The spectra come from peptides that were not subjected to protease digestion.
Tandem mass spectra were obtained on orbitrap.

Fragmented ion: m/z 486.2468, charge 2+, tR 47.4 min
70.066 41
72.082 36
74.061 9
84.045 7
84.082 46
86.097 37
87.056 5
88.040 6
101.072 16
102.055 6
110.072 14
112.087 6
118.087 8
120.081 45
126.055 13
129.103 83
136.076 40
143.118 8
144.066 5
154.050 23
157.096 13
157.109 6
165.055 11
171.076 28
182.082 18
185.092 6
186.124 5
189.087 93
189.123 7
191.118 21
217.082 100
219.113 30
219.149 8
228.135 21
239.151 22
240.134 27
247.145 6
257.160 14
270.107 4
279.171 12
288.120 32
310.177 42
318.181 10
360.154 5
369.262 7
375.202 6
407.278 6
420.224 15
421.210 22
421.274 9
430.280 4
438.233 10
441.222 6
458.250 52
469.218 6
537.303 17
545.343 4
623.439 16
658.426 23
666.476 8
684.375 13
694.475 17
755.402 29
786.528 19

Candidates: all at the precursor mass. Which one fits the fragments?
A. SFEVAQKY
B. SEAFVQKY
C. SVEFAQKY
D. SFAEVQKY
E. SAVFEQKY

It's B: SEAFVQKY.

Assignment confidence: confident
Fragment ions: 72.082 [imm. V]; 84.045 [imm. E-H2O]; 84.082 [imm. K-NH3]; 101.072 [imm. Q]; 102.055 [imm. E]; 120.081 [imm. F]; 136.076 [imm. Y]; 182.082 [y1]; 189.087 [a2]; 217.082 [b2]; 270.107 [b3-H2O]; 288.120 [b3]; 310.177 [y2]; 318.181 [AFV internal]; 375.202 [FVQ internal]; 420.224 [y3-H2O]; 421.210 [y3-NH3]; 438.233 [y3]; 537.303 [y4]; 684.375 [y5]; 755.402 [y6]